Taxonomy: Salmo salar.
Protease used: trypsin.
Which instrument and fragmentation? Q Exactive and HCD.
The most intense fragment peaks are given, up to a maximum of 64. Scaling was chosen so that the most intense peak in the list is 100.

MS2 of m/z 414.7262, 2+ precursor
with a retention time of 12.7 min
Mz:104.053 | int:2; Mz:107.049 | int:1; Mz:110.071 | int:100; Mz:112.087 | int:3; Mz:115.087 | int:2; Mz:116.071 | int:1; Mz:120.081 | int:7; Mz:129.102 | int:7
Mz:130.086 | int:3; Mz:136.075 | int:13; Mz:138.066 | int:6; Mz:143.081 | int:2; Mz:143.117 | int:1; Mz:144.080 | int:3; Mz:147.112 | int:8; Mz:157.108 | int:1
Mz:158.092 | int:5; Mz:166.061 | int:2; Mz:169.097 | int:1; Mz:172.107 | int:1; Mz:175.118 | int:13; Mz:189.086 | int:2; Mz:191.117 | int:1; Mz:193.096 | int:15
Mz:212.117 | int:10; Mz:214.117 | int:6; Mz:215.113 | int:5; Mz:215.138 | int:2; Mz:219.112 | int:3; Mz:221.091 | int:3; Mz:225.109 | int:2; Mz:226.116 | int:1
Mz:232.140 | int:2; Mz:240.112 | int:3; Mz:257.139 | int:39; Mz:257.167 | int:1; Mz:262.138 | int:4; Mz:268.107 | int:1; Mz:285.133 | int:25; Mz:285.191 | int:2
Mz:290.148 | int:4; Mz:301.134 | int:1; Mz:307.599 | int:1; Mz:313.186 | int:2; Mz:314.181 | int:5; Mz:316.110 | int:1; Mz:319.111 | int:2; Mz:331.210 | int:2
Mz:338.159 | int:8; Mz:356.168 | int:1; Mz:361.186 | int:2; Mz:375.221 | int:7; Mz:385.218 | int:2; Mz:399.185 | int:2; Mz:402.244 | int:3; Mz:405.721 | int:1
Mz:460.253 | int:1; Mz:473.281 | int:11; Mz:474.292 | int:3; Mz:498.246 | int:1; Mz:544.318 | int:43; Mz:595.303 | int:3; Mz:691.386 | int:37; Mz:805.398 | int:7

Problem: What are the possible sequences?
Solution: HFAAAVGR (prob. 99%)

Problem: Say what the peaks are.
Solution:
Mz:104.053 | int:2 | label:unassigned; Mz:107.049 | int:1 | label:unassigned; Mz:110.071 | int:100 | label:immonium H; Mz:112.087 | int:3 | label:immonium R-NH3; Mz:115.087 | int:2 | label:internal-AA-CO; Mz:116.071 | int:1 | label:unassigned; Mz:120.081 | int:7 | label:immonium F; Mz:129.102 | int:7 | label:unassigned
Mz:130.086 | int:3 | label:unassigned; Mz:136.075 | int:13 | label:unassigned; Mz:138.066 | int:6 | label:unassigned; Mz:143.081 | int:2 | label:internal-AA; Mz:143.117 | int:1 | label:unassigned; Mz:144.080 | int:3 | label:unassigned; Mz:147.112 | int:8 | label:unassigned; Mz:157.108 | int:1 | label:y1-H2O
Mz:158.092 | int:5 | label:y1-NH3; Mz:166.061 | int:2 | label:unassigned; Mz:169.097 | int:1 | label:unassigned; Mz:172.107 | int:1 | label:unassigned; Mz:175.118 | int:13 | label:y1; Mz:189.086 | int:2 | label:unassigned; Mz:191.117 | int:1 | label:internal-FA-CO; Mz:193.096 | int:15 | label:unassigned
Mz:212.117 | int:10 | label:unassigned; Mz:214.117 | int:6 | label:internal-AAA; Mz:215.113 | int:5 | label:y2-NH3; Mz:215.138 | int:2 | label:unassigned; Mz:219.112 | int:3 | label:internal-FA; Mz:221.091 | int:3 | label:unassigned; Mz:225.109 | int:2 | label:unassigned; Mz:226.116 | int:1 | label:unassigned
Mz:232.140 | int:2 | label:y2; Mz:240.112 | int:3 | label:unassigned; Mz:257.139 | int:39 | label:a2; Mz:257.167 | int:1 | label:unassigned; Mz:262.138 | int:4 | label:unassigned; Mz:268.107 | int:1 | label:unassigned; Mz:285.133 | int:25 | label:b2; Mz:285.191 | int:2 | label:unassigned
Mz:290.148 | int:4 | label:internal-FAA; Mz:301.134 | int:1 | label:unassigned; Mz:307.599 | int:1 | label:unassigned; Mz:313.186 | int:2 | label:internal-AAAV; Mz:314.181 | int:5 | label:y3-NH3; Mz:316.110 | int:1 | label:unassigned; Mz:319.111 | int:2 | label:unassigned; Mz:331.210 | int:2 | label:y3
Mz:338.159 | int:8 | label:b3-H2O; Mz:356.168 | int:1 | label:b3; Mz:361.186 | int:2 | label:internal-FAAA; Mz:375.221 | int:7 | label:unassigned; Mz:385.218 | int:2 | label:y4-NH3; Mz:399.185 | int:2 | label:unassigned; Mz:402.244 | int:3 | label:y4; Mz:405.721 | int:1 | label:precursor-H2O^2+
Mz:460.253 | int:1 | label:unassigned; Mz:473.281 | int:11 | label:y5; Mz:474.292 | int:3 | label:unassigned; Mz:498.246 | int:1 | label:b5; Mz:544.318 | int:43 | label:y6; Mz:595.303 | int:3 | label:unassigned; Mz:691.386 | int:37 | label:y7; Mz:805.398 | int:7 | label:unassigned

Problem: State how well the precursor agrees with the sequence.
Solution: The calculated value is m/z 414.7274, and the resulting error is -2.9 ppm.

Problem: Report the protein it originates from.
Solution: Phosphoglycerate kinase (pgk1, B5DFX8), residues 323 to 330.

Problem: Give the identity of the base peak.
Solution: mz=110.071; ion=immonium H; description=the immonium ion of histidine